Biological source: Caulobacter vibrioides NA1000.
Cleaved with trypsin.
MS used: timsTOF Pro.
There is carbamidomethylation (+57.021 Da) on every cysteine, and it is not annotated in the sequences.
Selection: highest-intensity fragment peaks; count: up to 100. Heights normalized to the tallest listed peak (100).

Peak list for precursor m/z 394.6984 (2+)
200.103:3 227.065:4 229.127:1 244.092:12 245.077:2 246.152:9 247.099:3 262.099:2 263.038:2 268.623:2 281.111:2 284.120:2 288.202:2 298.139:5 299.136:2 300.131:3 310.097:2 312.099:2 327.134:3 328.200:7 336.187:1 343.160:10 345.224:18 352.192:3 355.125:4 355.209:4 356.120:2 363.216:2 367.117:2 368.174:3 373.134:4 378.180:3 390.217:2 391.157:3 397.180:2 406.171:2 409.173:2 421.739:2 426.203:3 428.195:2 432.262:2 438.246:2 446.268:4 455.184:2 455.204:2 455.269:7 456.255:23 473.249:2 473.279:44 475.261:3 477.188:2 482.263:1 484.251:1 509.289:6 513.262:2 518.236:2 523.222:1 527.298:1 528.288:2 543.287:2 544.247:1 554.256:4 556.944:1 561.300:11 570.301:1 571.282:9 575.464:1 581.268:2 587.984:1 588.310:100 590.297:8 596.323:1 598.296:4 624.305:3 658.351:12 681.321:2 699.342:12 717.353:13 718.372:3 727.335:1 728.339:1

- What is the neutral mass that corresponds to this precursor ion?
  Applying (m/z − 1.00728) × 2 yields 787.382 Da.

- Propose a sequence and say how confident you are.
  {"AEDQVAR": "very high"}

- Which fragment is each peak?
  246.152 is y2 | 345.224 is y3 | 473.279 is y4 | 588.310 is y5 | 717.353 is y6 | 229.127 is y2-NH3 | 328.200 is y3-NH3 | 455.269 is y4-H2O | 456.255 is y4-NH3 | 570.301 is y5-H2O | 571.282 is y5-NH3 | 699.342 is y6-H2O | 227.065 is internal ED-H2O | 244.092 is internal DQ | 245.077 is internal ED | 343.160 is internal DQV | 355.125 is internal EDQ-H2O | 373.134 is internal EDQ

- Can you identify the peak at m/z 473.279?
  The peak at m/z 473.279 comes from y4, that is, the last 4 residues (QVAR), charge 1+.

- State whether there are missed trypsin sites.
  Missed sites: 0.

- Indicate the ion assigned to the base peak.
  m/z 588.310: y5, the last 5 residues (DQVAR), charge 1+.

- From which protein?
  Outer membrane pilus secretion channel CpaC (cpaC, A0A0H3CC36), residues 70 to 76.